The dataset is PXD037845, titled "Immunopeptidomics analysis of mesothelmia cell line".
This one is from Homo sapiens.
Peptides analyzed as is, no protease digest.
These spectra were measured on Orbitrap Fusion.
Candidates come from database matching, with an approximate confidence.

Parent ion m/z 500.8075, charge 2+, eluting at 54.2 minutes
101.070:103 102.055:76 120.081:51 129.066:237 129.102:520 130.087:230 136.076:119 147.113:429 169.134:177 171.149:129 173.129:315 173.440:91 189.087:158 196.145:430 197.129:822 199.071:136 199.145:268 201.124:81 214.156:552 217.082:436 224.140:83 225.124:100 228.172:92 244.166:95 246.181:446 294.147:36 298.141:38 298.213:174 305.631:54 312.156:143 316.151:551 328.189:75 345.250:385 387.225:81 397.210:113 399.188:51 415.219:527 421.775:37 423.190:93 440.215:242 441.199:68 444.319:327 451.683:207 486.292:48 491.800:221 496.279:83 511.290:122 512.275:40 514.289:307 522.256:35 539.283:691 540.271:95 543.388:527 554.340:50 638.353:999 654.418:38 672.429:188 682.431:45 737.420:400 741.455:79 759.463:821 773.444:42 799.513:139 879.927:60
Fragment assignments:
147.113 y1
246.181 y2
345.250 y3
444.319 y4
543.388 y5
672.429 y6
759.463 y7
129.102 y1-H2O
130.087 y1-NH3
228.172 y2-H2O
654.418 y6-H2O
741.455 y7-H2O
224.140 b2-H2O
225.124 b2-NH3
312.156 b3-NH3
440.215 b4-H2O
441.199 b4-NH3
539.283 b5-H2O
540.271 b5-NH3
638.353 b6-H2O
737.420 b7-H2O
101.070 a1
214.156 a2
491.800 precursor-H2O²⁺
171.149 int(VV-CO)
173.129 int(IS-CO)
189.087 int(SE-CO)
199.071 int(SE-H2O)
199.145 int(VV)
201.124 int(IS)
217.082 int(SE)
298.141 int(SEV-H2O)
298.213 int(VVV)
316.151 int(SEV)
328.189 int(EVV)
415.219 int(SEVV)
102.055 E immonium
What it could be:
- QISEVVVVK [0.99]
Elemental formula: C45H81N11O14; Protein match: Cold-inducible RNA-binding protein (CIRBP, Q14011); Protein's organism: Homo sapiens; Order not fixed by the main ion series: Q1-I2